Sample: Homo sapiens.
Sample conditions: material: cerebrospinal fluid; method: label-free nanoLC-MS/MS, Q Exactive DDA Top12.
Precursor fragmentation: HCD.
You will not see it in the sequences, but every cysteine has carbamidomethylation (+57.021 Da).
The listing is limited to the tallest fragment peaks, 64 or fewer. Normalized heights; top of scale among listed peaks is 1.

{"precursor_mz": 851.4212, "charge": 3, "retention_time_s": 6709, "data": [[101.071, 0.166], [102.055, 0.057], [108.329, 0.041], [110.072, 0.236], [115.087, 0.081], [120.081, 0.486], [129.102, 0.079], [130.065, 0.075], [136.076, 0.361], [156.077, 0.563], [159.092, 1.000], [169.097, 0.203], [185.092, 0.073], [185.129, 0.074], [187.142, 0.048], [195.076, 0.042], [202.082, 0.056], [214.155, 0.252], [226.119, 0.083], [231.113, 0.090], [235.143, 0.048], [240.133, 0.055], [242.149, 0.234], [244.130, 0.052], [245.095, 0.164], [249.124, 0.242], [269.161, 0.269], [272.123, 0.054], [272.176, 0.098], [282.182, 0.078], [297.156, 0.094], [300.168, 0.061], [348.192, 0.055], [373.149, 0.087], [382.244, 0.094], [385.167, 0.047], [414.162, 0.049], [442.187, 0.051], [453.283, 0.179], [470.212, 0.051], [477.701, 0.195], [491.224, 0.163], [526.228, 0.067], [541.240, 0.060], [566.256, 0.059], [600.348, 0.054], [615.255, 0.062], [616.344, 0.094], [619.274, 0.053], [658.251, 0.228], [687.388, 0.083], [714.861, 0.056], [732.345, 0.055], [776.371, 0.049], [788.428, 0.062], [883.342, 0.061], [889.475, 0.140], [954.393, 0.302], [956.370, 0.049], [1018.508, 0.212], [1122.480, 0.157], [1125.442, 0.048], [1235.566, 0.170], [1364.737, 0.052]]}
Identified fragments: 156.08 is y1, 269.16 is y2, 382.24 is y3, 453.28 is y4, 616.34 is y5, 687.39 is y6, 788.43 is y7, 889.48 is y8, 1018.51 is y9, 414.16 is b4, 658.25 is b6, 954.39 is b9, 1122.48 is b11, 1235.57 is b12, 195.08 is b2-NH3, 169.10 is internal AP, 185.09 is internal PS, 185.13 is internal AL, 226.12 is internal PQ, 240.13 is internal APA, 245.10 is internal PM(+15.99), 272.18 is internal LW-CO, 282.18 is internal PAL, 297.16 is internal PQA, 300.17 is internal LW, 348.19 is internal YAL, 541.24 is internal PM(+15.99)PQA, 101.07 is imm Q, 102.06 is imm E, 110.07 is imm H, 136.08 is imm Y, 159.09 is imm W
What it could be: {"NPSDPM(+15.99)PQAPALWIETTAYALLH": "high"}
Modified residues: oxidation on M6
Formula: C116H174N28O35S
Mass error: +0.0 ppm
Explained intensity: 64%
Bonds covered: 14 of 22
Measured neutral mass: 2551.242 Da